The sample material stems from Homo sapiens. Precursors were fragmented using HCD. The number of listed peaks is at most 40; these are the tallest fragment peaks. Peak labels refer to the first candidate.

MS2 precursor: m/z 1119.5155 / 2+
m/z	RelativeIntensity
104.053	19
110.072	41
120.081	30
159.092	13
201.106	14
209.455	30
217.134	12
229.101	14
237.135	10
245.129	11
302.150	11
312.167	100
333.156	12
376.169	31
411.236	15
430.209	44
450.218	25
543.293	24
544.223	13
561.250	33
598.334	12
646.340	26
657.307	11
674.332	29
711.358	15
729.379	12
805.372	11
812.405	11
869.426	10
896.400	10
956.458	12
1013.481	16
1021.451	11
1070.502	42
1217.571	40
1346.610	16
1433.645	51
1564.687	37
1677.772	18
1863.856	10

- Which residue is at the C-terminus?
  V, valine.

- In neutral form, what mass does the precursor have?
  M = (m/z − 1.00728) × 2 = 2237.016 Da.

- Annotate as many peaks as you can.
  104.053: imm(M); 110.072: imm(H); 120.081: imm(F); 159.092: imm(W); 201.106: a2; 217.134: internal PF-CO; 229.101: b2; 237.135: internal VH; 245.129: internal PF; 302.150: internal PFG; 312.167: y3; 333.156: internal FGQ; 376.169: b3; 411.236: y4; 430.209: internal PFGQ; 543.293: internal PFGQL; 544.223: b5-NH3; 561.250: b5; 646.340: a6; 657.307: b6-NH3; 674.332: b6; 711.358: y7; 805.372: b7; 812.405: y8; 869.426: y9; 956.458: y10; 1013.481: y11; 1021.451: b9; 1070.502: y12; 1217.571: y13; 1346.610: y14; 1433.645: y15; 1564.687: y16; 1677.772: y17

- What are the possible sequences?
  * MPFGQLMSEFGGSGTGGWVHGV, almost certain, 99%

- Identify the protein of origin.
  Actin-related protein 2/3 complex subunit 1A (ARPC1A, Q92747), residues 189 to 210.